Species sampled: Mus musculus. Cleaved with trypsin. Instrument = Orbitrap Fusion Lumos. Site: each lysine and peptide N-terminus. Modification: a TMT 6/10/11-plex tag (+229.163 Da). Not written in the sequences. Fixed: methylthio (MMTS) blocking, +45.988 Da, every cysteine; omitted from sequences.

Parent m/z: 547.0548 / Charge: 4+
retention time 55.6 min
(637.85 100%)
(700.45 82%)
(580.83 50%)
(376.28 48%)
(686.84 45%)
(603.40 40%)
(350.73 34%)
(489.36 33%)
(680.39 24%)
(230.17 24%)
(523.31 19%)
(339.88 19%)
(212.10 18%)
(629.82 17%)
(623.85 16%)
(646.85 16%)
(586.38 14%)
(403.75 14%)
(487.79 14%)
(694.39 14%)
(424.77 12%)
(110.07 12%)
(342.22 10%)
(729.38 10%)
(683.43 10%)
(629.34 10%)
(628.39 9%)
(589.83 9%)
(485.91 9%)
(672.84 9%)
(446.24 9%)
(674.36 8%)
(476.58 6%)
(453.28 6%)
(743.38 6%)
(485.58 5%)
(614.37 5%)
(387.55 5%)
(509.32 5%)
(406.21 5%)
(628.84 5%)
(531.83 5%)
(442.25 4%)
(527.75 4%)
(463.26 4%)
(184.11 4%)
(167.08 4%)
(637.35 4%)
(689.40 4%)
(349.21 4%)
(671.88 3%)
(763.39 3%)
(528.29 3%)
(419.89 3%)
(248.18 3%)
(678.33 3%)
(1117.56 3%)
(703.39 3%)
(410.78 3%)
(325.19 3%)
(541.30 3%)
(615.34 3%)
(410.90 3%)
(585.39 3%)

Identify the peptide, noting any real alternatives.
1) NKFGS(+79.97)ADNIPNLK (high, 99%)

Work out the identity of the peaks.
376.28: y1+
489.36: y2+
603.40: y3+
700.45: y4+
350.73: y4++
424.77: b3++
453.28: b4++
629.82: b7++
686.84: b8++
743.38: b9++
585.39: y3-H2O+
586.38: y3-NH3+
683.43: y4-NH3+
342.22: y4-NH3++
487.79: b5-H3PO4++
523.31: b6-H3PO4++
580.83: b7-H3PO4++
637.85: b8-H3PO4++
678.33: b8-NH3++
694.39: b9-H3PO4++
184.11: int PN-CO
212.10: int PN
325.19: int NIP
230.17: cleaved tag

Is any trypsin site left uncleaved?
The missed-cleavage count is 1, with no cut after K2.

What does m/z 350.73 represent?
m/z 350.73 is due to y4++, that is, the last 4 residues (PNLK), charge 2+.

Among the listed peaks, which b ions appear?
b3, b4, b7, b8 and b9.